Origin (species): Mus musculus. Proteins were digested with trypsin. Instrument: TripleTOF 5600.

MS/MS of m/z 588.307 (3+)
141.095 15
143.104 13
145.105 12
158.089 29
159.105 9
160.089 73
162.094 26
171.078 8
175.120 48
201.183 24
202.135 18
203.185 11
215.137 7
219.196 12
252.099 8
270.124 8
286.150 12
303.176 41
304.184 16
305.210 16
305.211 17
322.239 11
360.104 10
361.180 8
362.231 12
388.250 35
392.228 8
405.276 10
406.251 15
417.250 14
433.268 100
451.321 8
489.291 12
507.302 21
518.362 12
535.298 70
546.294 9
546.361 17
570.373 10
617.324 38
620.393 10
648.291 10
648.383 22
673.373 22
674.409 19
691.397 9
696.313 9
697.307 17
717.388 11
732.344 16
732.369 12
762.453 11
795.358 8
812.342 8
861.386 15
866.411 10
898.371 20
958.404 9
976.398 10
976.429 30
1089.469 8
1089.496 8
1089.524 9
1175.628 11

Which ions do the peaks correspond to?
433.268: b_1 | 175.120: y_1 | 617.324: y_5 | 976.429: y_8 | 674.409: b_3 | 305.211: tag ion | 546.361: b_2 | 732.344: y_6 | 861.386: y_7 | 417.250: y_3 | 286.150: y_2-H2O | 518.362: a_2 | 360.104: int. DED | 405.276: a_1 | 546.294: y_4 | 958.404: y_8-H2O | 1089.496: y_9

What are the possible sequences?
(itraq8)-QLQLDEDAELER
Reliability: almost certain

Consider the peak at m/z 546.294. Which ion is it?
At m/z 546.294: y_4, corresponding to the last 4 residues (ELER), charge 1+.

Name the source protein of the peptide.
Replication factor C subunit 1 (Rfc1, P35601), residues 205 to 216.

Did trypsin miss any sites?
None.

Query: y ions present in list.
y1, y3, y4, y5, y6, y7, y8 and y9.